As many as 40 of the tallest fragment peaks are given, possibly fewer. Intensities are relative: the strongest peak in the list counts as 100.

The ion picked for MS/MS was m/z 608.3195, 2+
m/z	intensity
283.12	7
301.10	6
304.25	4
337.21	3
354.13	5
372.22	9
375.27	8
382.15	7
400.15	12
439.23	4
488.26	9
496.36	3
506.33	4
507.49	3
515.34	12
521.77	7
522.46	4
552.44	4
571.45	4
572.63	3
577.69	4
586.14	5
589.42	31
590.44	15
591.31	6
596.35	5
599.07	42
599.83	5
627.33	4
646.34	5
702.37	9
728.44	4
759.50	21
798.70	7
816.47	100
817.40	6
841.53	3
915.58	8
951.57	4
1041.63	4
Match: ADGGVGGLTLAER (firm)
Modified residues: none
Error: -0.9 ppm
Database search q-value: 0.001
Neutral mass: 1214.624 Da
Order not fixed by the main ion series: A1-D2
Annotation: 283.12: b4-H2O | 301.10: b4 | 304.25: y2 | 372.22: a5 | 375.27: y3 | 382.15: b5-H2O | 400.15: b5 | 439.23: b6-H2O | 488.26: y4 | 496.36: b7-H2O | 515.34: y11(2+) | 589.42: y5 | 590.44: y5+i | 599.07: p-H2O(2+) | 627.33: b8 | 702.37: y6 | 728.44: b9 | 759.50: y7 | 816.47: y8 | 817.40: y8+i | 841.53: b10 | 915.58: y9 | 1041.63: b12

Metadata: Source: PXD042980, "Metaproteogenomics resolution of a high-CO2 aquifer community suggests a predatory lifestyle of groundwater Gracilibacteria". Metaproteogenomics of a high-CO2 cold-water geyser groundwater community enriched in Gracilibacteria, sampled over a 12-day time series. Groundwater was sequentially filtered onto 0.2-µm and 0.1-µm filters; metaproteomes were measured for a time series of 0.2-µm filters, pooled size fractions and a bulk 0.1-µm filter to infer Gracilibacteria lifestyle from expressed proteins. Sample details: organism: groundwater microbial community; material: filtered groundwater biomass; setting: high-CO2 cold-water geyser groundwater; extract: SDS protein extract, in-gel tryptic digest. Peptides were produced with trypsin as the protease. Fragmentation: CID; instrument: LTQ Orbitrap Elite. Fragment masses are of low resolution, good to about 0.5 m/z.